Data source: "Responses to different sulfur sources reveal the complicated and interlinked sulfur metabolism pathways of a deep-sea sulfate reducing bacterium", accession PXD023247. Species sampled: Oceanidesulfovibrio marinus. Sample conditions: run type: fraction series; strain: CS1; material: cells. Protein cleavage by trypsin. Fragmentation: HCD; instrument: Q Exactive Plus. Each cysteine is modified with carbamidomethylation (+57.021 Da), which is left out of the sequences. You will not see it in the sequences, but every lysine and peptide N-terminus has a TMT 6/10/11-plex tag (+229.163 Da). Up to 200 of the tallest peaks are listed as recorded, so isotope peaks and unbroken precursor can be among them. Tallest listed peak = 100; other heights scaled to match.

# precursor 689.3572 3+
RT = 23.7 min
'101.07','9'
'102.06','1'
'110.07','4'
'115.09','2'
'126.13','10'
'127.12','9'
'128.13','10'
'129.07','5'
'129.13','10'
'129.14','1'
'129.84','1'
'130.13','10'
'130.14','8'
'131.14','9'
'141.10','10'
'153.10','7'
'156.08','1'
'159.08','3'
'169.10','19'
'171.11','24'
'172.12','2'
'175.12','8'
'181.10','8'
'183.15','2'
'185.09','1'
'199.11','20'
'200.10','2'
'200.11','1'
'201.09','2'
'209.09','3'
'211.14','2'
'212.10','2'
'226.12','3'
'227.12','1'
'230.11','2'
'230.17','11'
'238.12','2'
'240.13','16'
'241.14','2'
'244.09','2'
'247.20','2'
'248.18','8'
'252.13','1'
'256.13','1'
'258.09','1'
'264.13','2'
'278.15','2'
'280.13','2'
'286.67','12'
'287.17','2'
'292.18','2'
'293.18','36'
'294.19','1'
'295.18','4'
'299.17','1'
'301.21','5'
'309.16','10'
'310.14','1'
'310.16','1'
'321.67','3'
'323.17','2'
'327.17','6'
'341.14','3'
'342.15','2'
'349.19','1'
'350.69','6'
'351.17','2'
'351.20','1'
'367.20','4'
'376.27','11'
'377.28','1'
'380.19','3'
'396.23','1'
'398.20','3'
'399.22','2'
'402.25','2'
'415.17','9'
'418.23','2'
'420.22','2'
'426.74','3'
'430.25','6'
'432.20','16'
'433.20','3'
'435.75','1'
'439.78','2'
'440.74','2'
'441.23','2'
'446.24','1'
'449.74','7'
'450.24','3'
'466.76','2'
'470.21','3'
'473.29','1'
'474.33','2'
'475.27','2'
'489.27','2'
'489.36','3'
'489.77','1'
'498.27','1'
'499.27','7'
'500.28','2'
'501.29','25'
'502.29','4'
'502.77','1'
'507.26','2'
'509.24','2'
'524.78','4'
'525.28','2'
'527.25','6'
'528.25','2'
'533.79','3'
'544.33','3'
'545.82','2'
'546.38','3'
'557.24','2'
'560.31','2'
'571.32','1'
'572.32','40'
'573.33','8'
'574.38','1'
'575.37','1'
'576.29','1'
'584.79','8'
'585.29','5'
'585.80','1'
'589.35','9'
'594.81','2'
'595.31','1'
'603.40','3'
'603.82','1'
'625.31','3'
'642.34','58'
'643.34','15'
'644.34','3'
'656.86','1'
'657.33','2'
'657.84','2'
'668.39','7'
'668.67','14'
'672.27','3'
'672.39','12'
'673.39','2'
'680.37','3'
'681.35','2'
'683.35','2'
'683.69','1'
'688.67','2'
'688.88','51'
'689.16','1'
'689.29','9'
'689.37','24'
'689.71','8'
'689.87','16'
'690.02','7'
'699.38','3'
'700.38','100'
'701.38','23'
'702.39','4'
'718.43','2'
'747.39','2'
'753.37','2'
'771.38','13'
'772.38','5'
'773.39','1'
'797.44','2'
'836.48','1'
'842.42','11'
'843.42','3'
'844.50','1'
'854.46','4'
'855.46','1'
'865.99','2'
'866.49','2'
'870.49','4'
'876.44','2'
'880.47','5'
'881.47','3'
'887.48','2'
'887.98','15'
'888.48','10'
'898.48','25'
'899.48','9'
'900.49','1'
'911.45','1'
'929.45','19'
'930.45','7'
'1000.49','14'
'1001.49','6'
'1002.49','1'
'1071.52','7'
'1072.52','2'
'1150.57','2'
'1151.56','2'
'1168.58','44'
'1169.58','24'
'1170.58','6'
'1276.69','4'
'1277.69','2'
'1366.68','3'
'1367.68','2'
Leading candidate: AEAAQPTPAASAEPLPCR, 0.99
PTMs: only the fixed ones; Molecular formula: C85[13C]4H145N24[15N]O29S; Monoisotopic mass: 2065.0465 Da; Share of listed intensity explained: 65%; Bond coverage: 15 of 17; Order not fixed by the main ion series: P14-L15, P16-C17
Peak assignments:
m/z 101.07: Q immonium
m/z 102.06: E immonium
m/z 126.13: reporter ion
m/z 127.12: reporter ion
m/z 128.13: reporter ion
m/z 129.13: reporter ion
m/z 129.14: reporter ion
m/z 130.13: reporter ion
m/z 130.14: reporter ion
m/z 131.14: reporter ion
m/z 141.10: internal PA-CO
m/z 159.08: internal AS
m/z 169.10: internal PA
m/z 171.11: internal PT-CO
m/z 172.12: internal PT-CO 13C
m/z 175.12: y1
m/z 181.10: internal PT-H2O
m/z 183.15: internal PL-CO
m/z 199.11: internal PT
m/z 200.10: internal AQ
m/z 200.11: internal PT 13C
m/z 201.09: internal EA
m/z 211.14: internal PL
m/z 212.10: internal AAS-H2O
m/z 226.12: internal QP
m/z 230.11: internal AAS
m/z 230.17: intact tag
m/z 240.13: internal PAA
m/z 241.14: internal PAA 13C
m/z 258.09: internal PC
m/z 301.21: b1
m/z 309.16: internal QPT-H2O
m/z 310.16: internal QPT-H2O 13C
m/z 321.67: y5(2+)
m/z 327.17: internal QPT
m/z 367.20: internal PTPA
m/z 398.20: internal AQPT
m/z 402.25: a2
m/z 415.17: y3-NH3
m/z 430.25: b2
m/z 432.20: y3
m/z 433.20: y3 13C
m/z 473.29: a3
m/z 501.29: b3
m/z 502.29: b3 13C
m/z 527.25: internal PAASAE
m/z 528.25: internal PAASAE 13C
m/z 544.33: a4
m/z 572.32: b4
m/z 573.33: b4 13C
m/z 584.79: y11(2+)
m/z 585.29: y11(2+) 13C
m/z 585.80: y11(2+) 13C2
m/z 625.31: y5-NH3
m/z 642.34: y5
m/z 643.34: y5 13C
m/z 644.34: y5 13C2
m/z 672.39: a5
m/z 673.39: a5 13C
m/z 683.35: precursor-H2O(3+)
m/z 683.69: precursor-H2O(3+) 13C
m/z 700.38: b5
m/z 701.38: b5 13C
m/z 702.39: b5 13C2
m/z 753.37: y6-H2O
m/z 771.38: y6
m/z 772.38: y6 13C
m/z 773.39: y6 13C2
m/z 797.44: b6
m/z 842.42: y7
m/z 843.42: y7 13C
m/z 870.49: a7
m/z 880.47: b7-H2O
m/z 881.47: b7-H2O 13C
m/z 898.48: b7
m/z 899.48: b7 13C
m/z 900.49: b7 13C2
m/z 929.45: y8
m/z 930.45: y8 13C
m/z 1000.49: y9
m/z 1001.49: y9 13C
m/z 1002.49: y9 13C2
m/z 1071.52: y10
m/z 1072.52: y10 13C
m/z 1150.57: y11-H2O
m/z 1151.56: y11-NH3
m/z 1168.58: y11
m/z 1169.58: y11 13C
m/z 1170.58: y11 13C2
m/z 1366.68: y13
m/z 1367.68: y13 13C